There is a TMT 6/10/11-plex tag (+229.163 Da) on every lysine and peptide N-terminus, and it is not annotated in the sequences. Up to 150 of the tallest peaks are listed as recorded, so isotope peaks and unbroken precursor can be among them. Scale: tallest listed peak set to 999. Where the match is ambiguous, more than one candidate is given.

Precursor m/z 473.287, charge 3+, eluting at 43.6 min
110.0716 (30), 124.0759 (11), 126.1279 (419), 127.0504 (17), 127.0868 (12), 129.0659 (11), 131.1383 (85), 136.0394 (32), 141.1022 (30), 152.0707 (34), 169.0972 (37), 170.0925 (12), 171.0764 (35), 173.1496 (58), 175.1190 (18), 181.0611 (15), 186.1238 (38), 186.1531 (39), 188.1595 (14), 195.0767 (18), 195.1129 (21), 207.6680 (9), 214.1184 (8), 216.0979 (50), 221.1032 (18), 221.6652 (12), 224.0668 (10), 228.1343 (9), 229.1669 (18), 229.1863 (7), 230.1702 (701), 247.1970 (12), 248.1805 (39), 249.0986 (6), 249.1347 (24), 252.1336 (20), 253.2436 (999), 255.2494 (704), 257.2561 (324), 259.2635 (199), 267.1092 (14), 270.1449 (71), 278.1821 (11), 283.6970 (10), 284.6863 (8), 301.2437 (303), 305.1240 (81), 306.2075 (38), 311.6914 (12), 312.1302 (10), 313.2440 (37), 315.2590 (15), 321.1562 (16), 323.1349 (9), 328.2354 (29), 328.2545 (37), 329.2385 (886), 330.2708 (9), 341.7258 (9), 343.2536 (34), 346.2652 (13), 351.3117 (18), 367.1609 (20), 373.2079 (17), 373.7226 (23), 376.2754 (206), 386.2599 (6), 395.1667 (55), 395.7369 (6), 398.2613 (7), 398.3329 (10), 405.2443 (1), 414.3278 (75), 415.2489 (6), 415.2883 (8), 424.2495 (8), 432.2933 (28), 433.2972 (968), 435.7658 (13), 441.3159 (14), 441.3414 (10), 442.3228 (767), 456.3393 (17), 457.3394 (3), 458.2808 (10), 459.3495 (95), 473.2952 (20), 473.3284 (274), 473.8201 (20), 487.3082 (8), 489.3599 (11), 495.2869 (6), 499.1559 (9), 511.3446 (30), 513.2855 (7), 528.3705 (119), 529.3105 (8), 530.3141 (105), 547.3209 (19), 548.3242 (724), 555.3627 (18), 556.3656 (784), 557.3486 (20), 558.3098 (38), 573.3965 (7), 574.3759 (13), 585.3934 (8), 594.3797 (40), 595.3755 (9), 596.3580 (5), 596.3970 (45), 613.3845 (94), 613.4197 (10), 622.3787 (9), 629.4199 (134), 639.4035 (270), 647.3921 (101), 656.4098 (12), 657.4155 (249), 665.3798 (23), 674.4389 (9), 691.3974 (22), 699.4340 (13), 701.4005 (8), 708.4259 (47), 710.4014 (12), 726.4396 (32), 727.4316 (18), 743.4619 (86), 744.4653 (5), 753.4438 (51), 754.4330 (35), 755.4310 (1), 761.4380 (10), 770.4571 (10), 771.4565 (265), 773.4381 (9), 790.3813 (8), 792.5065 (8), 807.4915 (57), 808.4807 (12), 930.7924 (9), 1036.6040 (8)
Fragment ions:
reporter ion 126.13
reporter ion 131.14
internal NV-CO 186.12
internal NV 214.12
internal NT 216.10
internal LN 228.13
cleaved tag 230.17
a1 301.24
b1 329.24
y1 376.28
a2 414.33
y2-H2O 415.29
y2 433.30
b2 442.32
a3 528.37
y3-H2O 530.31
y3 548.32
b3 556.37
a4 629.42
b4-H2O 639.40
y4 647.39
b4 657.42
a5 743.46
a5 iso1 744.47
b5-H2O 753.44
b5-NH3 754.43
b5-NH3 iso1 755.43
y5 761.44
b5 771.46
Likeliest peptide: VLNTNVDGK (99%)
PTMs: only the fixed ones
Formula: C56[13C]8H110N14[15N]2O19
Calculated monoisotopic mass: 1416.8342 Da
Bonds covered: 8 of 8
Measured neutral mass: 1416.839 Da
Order not shown by the fragments: none

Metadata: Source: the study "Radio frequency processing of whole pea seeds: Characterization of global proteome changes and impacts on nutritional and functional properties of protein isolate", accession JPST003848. Derived from Lathyrus oleraceus subsp. oleraceus. Cleaved with trypsin. Measured on Q Exactive.